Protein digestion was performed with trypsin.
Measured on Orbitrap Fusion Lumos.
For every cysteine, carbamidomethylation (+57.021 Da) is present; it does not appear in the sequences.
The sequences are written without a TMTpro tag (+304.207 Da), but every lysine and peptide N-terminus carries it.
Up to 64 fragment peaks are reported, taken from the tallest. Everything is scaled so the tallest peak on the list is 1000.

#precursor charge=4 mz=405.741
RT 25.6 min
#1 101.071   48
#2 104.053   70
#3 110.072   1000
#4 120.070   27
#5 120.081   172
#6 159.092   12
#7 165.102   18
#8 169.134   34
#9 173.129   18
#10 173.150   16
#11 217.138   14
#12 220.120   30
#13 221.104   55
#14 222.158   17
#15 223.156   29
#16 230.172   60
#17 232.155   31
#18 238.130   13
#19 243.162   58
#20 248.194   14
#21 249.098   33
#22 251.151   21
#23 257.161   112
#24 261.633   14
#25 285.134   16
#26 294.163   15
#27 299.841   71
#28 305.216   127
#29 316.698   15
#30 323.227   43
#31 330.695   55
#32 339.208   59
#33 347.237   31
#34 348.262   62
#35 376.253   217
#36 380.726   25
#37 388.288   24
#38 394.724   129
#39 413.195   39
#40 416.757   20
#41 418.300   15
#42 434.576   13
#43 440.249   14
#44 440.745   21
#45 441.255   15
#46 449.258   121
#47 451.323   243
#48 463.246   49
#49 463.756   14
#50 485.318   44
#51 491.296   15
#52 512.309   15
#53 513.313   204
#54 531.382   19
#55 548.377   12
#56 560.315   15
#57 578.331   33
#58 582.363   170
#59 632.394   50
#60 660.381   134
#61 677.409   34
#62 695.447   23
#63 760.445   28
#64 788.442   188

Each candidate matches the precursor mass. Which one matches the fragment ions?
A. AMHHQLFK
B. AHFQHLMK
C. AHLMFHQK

B, i.e. AHFQHLMK. b and y ions with a match: 2 for A, 11 for B and 4 for C.

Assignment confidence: 99%
Matched peaks:
y1 451.32
y2 582.36
y3 695.45
y4++ 416.76
b1 376.25
b2 513.31
b2++ 257.16
b3 660.38
b3++ 330.70
b4 788.44
b4++ 394.72
a1 348.26
a2 485.32
a4 760.45
internal-HL-CO 223.16
internal-HL 251.15
internal-HF 285.13
internal-HFQ 413.20
Imm-Q 101.07
Imm-M 104.05
Imm-H 110.07
Imm-F 120.08
intact tag 305.22